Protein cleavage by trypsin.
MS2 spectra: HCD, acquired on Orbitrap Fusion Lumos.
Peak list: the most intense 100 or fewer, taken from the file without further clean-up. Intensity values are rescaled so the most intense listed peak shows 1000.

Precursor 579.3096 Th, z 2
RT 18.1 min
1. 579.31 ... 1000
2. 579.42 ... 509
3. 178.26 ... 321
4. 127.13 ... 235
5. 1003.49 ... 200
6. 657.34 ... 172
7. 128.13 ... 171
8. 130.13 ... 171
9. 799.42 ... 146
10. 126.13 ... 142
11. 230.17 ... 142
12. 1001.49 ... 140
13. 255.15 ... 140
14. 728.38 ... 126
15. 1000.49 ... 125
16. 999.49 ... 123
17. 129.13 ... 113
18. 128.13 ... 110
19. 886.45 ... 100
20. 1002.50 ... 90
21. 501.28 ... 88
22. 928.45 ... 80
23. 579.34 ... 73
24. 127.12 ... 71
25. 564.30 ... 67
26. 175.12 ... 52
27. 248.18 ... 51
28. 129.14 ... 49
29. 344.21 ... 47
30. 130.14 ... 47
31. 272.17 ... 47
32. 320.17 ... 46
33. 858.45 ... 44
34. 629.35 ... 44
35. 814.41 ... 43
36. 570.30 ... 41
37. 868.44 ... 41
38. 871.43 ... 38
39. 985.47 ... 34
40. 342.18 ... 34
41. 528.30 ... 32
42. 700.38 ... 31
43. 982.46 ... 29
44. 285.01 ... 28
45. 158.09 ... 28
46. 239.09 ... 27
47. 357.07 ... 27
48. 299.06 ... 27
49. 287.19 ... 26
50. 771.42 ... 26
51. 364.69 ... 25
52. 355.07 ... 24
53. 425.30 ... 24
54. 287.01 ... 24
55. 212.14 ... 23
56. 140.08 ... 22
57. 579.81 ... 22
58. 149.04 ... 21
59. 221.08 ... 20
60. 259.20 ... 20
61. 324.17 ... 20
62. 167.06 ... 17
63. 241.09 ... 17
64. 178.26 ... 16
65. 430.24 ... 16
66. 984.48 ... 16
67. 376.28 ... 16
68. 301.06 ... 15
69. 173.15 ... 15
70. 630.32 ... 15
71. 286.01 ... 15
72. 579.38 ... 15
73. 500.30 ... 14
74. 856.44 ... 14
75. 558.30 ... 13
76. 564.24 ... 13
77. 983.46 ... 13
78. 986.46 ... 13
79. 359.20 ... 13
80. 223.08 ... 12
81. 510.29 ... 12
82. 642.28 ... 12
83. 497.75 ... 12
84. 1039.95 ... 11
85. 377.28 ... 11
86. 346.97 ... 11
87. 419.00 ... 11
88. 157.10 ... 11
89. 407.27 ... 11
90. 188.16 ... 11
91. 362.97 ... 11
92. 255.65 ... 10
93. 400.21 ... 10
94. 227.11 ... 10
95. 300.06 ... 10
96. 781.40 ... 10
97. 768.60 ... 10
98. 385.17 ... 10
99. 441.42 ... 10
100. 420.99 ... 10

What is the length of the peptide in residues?
Number of residues: 10.

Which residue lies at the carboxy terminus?
The residue is arginine (R).

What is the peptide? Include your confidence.
[TMT6plex]-GGPSEAASPR
P(correct): 0.99

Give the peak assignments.
579.31 p^2+; 127.13 reporter ion; 657.34 b5; 128.13 reporter ion; 130.13 reporter ion; 799.42 b7; 126.13 reporter ion; 230.17 cleaved tag; 255.15 y2-NH3; 728.38 b6; 129.13 reporter ion; 128.13 reporter ion; 886.45 b8; 501.28 y5; 127.12 reporter ion; 175.12 y1; 129.14 reporter ion; 344.21 b2; 130.14 reporter ion; 272.17 y2; 858.45 a8; 629.35 a5; 814.41 y8; 570.30 p-H2O^2+; 868.44 b8-H2O; 871.43 y9; 342.18 y3-NH3; 528.30 b4; 700.38 a6; 158.09 y1-NH3; 287.19 b1; 771.42 a7; 259.20 a1; 430.24 y4; 630.32 y6; 500.30 a4; 359.20 y3; 510.29 b4-H2O; 781.40 b7-H2O; 385.17 PSEA internal

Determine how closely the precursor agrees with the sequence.
Calc. m/z 579.3092, error +0.6 ppm.

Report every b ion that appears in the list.
b1, b2, b4, b5, b6, b7 and b8.

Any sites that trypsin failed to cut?
The peptide contains none.